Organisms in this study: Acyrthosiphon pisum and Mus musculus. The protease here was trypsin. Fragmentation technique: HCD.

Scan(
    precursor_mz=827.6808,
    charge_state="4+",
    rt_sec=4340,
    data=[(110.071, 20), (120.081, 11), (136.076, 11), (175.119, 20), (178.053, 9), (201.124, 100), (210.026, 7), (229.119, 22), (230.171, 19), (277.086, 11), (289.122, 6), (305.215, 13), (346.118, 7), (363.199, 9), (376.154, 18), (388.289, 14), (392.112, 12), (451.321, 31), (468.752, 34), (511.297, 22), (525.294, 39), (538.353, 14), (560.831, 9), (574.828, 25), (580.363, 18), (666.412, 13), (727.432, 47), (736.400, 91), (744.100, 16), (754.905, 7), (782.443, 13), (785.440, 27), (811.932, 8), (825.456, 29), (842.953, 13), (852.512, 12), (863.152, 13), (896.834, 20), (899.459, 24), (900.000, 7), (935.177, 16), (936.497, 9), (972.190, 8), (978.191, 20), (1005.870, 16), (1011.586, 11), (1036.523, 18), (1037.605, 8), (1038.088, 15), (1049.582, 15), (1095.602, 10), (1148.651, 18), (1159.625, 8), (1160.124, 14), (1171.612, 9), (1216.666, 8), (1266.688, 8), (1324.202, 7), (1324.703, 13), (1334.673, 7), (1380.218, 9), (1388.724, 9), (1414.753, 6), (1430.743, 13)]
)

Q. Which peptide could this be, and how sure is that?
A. DIM[Oxidation]EDTIEDK[TMTpro]LDTK[TMTpro]HYPYISTR
Estimated probability: 0.99

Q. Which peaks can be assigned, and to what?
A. 175.119 -> y1 +R; 363.199 -> y3 +ST; 736.400 -> y6 +PYI; 899.459 -> y7 +Y; 1036.523 -> y8 +H; 785.440 -> y10 2+ +TK[TMTpro]; 842.953 -> y11 2+ +D; 744.100 -> y13 3+ +K[TMTpro]L; 782.443 -> y14 3+ +D; 825.456 -> y15 3+ +E; 863.152 -> y16 3+ +I; 896.834 -> y17 3+ +T; 935.177 -> y18 3+ +D; 978.191 -> y19 3+ +E; 229.119 -> b2 +DI; 376.154 -> b3 +M[Oxidation]; 201.124 -> a2; 277.086 -> internal M[Oxidation]E; 392.112 -> internal M[Oxidation]ED; 110.071 -> imm. H; 136.076 -> imm. Y; 305.215 -> tag ion